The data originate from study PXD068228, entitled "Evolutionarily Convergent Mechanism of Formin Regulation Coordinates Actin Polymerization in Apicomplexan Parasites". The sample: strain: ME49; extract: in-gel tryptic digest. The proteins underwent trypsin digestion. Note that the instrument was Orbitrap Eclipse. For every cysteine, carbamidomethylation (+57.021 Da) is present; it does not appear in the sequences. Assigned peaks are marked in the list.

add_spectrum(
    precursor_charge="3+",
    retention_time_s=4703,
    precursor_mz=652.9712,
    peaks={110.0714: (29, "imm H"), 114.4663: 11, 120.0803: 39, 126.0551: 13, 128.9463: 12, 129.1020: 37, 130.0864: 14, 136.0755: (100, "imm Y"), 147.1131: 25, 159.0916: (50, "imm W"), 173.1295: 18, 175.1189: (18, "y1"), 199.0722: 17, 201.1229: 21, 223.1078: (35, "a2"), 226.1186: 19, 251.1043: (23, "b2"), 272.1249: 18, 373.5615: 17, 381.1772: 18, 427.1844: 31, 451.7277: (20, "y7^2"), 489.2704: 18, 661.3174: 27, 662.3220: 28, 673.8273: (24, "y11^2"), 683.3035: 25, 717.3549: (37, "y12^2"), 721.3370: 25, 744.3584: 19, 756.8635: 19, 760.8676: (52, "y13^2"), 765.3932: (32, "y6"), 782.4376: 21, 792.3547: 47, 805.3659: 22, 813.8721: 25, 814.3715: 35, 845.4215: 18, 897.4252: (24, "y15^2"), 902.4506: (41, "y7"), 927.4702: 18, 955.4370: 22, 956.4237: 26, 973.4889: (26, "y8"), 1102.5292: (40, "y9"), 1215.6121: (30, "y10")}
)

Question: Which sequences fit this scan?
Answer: YSWSSMLEAHAEQVYR
How sure: 0.99